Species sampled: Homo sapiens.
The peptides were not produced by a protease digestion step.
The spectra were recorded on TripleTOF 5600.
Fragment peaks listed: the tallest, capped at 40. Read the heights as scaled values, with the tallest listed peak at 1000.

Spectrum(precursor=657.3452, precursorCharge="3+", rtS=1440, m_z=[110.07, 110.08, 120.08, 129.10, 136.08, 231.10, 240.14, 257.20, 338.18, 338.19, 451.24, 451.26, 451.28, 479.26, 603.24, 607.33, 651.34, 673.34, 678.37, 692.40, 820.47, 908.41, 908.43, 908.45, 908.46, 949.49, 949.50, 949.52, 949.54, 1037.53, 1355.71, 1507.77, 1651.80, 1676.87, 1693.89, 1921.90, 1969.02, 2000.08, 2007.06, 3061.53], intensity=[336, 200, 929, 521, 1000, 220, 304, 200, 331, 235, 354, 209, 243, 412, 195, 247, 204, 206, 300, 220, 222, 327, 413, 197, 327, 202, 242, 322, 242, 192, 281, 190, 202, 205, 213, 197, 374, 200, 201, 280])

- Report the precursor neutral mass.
  Neutral mass: 1969.014 Da; formula: (m/z − 1.00728) × 3.

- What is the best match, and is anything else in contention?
  VTHLLQQELTEAQKGFQ [high]

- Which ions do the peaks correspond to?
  {"120.08": "Imm-F", "479.26": "y(4)+", "110.07": "Imm-H", "338.18": "b(3)+", "240.14": "y(4)++", "678.37": "y(6)+", "607.33": "y(5)+", "949.50": "b(8)+", "338.19": "b(6)-NH3++", "820.47": "b(7)+", "1676.87": "b(15)+", "651.34": "precursor-H2O+++", "908.45": "y(8)+"}